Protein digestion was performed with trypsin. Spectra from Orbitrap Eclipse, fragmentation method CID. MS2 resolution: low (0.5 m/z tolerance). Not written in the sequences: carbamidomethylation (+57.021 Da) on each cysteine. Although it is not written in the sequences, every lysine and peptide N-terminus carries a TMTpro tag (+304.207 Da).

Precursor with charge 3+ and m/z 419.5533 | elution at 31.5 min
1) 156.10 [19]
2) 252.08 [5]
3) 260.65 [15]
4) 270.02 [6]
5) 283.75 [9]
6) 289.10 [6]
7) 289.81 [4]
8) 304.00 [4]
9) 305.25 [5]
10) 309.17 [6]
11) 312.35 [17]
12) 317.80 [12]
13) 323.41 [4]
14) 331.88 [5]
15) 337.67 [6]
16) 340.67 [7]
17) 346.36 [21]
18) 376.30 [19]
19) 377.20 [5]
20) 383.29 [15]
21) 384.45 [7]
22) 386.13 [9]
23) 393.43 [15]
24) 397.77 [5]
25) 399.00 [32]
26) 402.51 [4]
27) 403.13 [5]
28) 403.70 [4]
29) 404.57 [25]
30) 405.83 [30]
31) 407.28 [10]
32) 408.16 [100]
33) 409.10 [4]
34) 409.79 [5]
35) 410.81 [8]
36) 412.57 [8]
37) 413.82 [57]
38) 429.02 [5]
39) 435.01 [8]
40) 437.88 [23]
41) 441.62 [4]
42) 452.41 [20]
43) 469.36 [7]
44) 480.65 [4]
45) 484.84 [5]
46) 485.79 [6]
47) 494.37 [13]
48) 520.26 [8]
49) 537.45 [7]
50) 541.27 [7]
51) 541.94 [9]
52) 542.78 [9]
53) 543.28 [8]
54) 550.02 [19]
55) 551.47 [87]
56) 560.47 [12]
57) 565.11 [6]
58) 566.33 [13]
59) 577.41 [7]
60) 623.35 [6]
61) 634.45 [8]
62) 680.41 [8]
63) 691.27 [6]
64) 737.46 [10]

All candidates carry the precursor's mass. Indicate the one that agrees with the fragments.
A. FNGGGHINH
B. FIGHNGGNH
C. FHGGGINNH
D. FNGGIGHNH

Option: A; peptide: FNGGGHINH. The matched b and y ions number 20 for A, 10 for B, 8 for C and 16 for D.

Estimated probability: 99%
Peak assignments: 156.10 is y1 | 383.29 is y3 | 520.26 is y4 | 260.65 is y4 2+ | 577.41 is y5 | 634.45 is y6 | 317.80 is y6 2+ | 346.36 is y7 2+ | 452.41 is b1 | 566.33 is b2 | 623.35 is b3 | 680.41 is b4 | 737.46 is b5 | 437.88 is b6 2+ | 494.37 is b7 2+ | 551.47 is b8 2+ | 413.82 is parent-H2O 3+